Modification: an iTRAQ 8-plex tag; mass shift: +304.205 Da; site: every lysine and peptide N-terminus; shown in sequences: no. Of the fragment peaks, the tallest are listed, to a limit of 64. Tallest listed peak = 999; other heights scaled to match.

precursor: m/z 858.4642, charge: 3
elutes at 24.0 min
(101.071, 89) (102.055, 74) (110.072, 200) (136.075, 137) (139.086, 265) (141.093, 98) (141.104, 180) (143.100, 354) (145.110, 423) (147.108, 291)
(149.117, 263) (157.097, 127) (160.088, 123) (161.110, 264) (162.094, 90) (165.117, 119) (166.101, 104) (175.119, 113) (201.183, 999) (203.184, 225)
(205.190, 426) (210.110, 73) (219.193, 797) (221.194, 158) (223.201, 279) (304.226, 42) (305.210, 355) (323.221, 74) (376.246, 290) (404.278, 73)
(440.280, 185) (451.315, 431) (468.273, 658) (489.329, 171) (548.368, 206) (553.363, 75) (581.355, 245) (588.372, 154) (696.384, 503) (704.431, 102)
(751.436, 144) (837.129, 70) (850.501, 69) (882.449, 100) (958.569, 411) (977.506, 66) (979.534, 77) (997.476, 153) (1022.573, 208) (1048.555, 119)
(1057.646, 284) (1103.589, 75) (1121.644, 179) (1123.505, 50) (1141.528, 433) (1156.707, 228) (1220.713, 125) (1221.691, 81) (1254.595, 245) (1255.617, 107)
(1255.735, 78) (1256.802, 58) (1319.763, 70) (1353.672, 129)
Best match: YLDGEDSGIVVVGM[Oxidation]NRPK (confident)
Monoisotopic mass: 2572.3780 Da | Precursor error: -2.8 ppm | Bonds covered: 12 of 17 | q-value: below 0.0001 | Protein: AU RNA binding protein/enoyl-CoA hydratase (A0A3Q1EFY0) | Residues: 63-80 | Taxon: Acanthochromis polyacanthus
Ions assigned: 102.06 = imm. E, 136.08 = imm. Y, 305.21 = whole tag, 440.28 = a(1)+, 451.32 = y(1)+, 468.27 = b(1)+, 548.37 = y(2)+, 553.36 = a(2)+, 581.36 = b(2)+, 696.38 = b(3)+, 837.13 = parent-CH4SO+++, 882.45 = b(5)+, 958.57 = y(6)-CH4SO+, 997.48 = b(6)+, 1022.57 = y(6)+, 1121.64 = y(7)+, 1123.51 = b(8)-H2O+, 1141.53 = b(8)+, 1156.71 = y(8)-CH4SO+, 1220.71 = y(8)+, 1254.60 = b(9)+, 1319.76 = y(9)+, 1353.67 = b(10)+

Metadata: Source organism: Acanthochromis polyacanthus. Sample details: material: whole brain; time: juvenile, 5 weeks old; extract: protein, tryptic peptides, SCX fractionated; mixed channels: control and elevated CO2 (short-term, long-term, inter-generational) for sensitive and tolerant parental phenotypes. Digestion protease: trypsin. MS instrument: Q Exactive HF.